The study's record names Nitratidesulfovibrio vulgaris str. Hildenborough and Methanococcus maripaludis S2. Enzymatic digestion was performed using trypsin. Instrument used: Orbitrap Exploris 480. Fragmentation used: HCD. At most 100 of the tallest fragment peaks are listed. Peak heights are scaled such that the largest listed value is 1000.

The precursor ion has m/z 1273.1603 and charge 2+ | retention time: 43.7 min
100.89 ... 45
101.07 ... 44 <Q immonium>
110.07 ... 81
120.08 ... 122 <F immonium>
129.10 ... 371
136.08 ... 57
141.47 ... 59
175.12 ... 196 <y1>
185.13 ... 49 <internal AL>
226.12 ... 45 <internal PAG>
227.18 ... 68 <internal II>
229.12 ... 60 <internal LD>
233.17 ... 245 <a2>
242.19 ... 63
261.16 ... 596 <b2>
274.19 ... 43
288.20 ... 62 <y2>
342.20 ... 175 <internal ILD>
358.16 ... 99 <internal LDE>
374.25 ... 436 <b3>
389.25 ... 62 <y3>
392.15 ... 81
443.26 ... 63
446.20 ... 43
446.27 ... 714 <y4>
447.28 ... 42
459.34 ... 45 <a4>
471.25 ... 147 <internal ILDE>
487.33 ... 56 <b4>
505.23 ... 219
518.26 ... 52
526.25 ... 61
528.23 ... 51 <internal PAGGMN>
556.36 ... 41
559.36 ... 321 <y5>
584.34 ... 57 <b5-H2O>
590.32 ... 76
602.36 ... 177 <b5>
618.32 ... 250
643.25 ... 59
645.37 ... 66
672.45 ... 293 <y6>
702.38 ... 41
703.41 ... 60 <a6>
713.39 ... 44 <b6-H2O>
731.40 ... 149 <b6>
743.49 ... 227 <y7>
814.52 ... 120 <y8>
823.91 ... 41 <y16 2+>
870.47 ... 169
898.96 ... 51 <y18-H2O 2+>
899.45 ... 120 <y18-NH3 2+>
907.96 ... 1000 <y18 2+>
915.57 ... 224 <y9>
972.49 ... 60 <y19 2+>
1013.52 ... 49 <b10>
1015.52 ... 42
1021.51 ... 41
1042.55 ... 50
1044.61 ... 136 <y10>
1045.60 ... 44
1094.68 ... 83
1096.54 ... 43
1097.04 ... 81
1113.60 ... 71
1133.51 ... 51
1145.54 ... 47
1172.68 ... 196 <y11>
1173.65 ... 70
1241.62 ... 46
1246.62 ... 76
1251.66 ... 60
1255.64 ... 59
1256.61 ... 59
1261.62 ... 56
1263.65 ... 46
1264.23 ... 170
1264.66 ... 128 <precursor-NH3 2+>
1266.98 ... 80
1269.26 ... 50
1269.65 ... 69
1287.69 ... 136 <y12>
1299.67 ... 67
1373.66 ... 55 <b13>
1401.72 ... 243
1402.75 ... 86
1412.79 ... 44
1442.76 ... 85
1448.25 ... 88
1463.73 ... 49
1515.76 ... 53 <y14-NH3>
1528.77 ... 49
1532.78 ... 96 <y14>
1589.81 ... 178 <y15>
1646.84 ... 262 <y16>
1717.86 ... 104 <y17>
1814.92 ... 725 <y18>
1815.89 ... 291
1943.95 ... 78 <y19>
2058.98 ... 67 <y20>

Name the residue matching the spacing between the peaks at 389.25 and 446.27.
The peaks are 57.02 apart, matching glycine (G) with residue mass 57.02.

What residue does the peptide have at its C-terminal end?
Residue: arginine (R).

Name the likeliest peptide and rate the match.
FIILDEPAGGMNDQETAALIGTIR [0.99]

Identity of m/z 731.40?
m/z 731.40 is labelled b6, which refers to the first 6 residues (FIILDE), charge 1+.

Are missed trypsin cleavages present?
None.

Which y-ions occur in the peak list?
y1, y2, y3, y4, y5, y6, y7, y8, y9, y10, y11, y12, y14, y15, y16, y17, y18, y19 and y20.